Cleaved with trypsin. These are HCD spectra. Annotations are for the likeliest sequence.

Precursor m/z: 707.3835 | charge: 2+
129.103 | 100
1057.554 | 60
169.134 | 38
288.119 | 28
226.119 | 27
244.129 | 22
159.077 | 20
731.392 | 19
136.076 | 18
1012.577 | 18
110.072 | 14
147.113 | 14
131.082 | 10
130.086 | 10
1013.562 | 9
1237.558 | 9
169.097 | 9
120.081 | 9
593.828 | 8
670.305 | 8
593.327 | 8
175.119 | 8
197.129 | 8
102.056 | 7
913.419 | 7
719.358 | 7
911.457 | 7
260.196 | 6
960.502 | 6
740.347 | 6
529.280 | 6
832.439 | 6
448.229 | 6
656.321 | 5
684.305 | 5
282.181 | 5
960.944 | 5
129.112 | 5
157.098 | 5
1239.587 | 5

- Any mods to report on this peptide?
  Nope.

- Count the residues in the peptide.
  Residue count: 13.

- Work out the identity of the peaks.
  * 147.113 = y1
* 260.196 = y2
* 719.358 = y6
* 832.439 = y7
* 960.502 = y9
* 1057.554 = y10
* 529.280 = y10²⁺
* 593.327 = y11²⁺
* 129.103 = y1-H2O
* 130.086 = y1-NH3
* 226.119 = internal PGA
* 102.056 = imm(E)
* 593.828 = y11²⁺ iso1

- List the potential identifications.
  IDKPGALSEDQLK
Confidence in the match: confident

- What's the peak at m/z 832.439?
  The signal at m/z 832.439 corresponds to y7, namely the last 7 residues (LSEDQLK), charge 1+.

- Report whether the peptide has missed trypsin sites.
  It has none.